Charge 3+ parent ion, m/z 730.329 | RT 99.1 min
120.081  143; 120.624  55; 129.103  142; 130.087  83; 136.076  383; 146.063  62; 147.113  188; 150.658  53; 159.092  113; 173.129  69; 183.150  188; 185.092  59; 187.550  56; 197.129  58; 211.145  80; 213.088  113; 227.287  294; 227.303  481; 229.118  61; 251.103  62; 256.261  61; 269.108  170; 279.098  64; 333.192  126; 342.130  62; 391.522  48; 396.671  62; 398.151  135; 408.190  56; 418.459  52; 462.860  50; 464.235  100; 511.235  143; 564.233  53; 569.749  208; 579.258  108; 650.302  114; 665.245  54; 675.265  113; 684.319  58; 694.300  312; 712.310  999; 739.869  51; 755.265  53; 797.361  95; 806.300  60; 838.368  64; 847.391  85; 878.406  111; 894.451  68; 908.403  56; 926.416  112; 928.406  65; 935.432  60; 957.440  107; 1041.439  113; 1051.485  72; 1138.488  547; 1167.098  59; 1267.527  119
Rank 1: MHELSNPLEPDEFADMWK 99%
Theoretical neutral mass: 2187.9605 Da | Share of listed intensity explained: 63% | Backbone bonds with an ion: 14 of 17 | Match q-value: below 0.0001 | Measured neutral mass: 2187.965 Da | Residues the ladder does not order: M1-H2, S5-N6, P7-L8
Annotation:
- 120.081: F immonium
- 129.103: y1-H2O
- 130.087: y1-NH3
- 147.113: y1
- 159.092: W immonium
- 183.150: int(PL-CO)
- 185.092: int(PD-CO)
- 211.145: int(PL)
- 213.088: int(PD)
- 269.108: b2
- 333.192: y2
- 342.130: int(EPD)
- 396.671: b7-NH3++
- 398.151: b3
- 464.235: y3
- 511.235: b4
- 569.749: y9++
- 579.258: y4
- 650.302: y5
- 675.265: int(PDEFAD)
- 684.319: a6
- 694.300: b6-H2O
- 712.310: b6
- 797.361: y6
- 908.403: y7-H2O
- 926.416: y7
- 1041.439: y8
- 1051.485: b9
- 1138.488: y9
- 1267.527: y10

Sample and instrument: Sample organism: Arabidopsis thaliana. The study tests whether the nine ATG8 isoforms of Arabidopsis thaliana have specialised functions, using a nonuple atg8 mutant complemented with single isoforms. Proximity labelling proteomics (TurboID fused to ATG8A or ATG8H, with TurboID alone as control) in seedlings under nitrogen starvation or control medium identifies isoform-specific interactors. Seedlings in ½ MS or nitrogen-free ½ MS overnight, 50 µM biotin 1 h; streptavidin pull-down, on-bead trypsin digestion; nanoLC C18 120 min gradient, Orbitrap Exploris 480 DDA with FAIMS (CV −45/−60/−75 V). The sample: strain: Col-0; material: seedlings, 7-day-old; extract: streptavidin pull-down of biotinylated proteins, on-bead trypsin digest. enzyme=trypsin. Run on Orbitrap Exploris 480, fragmented with HCD.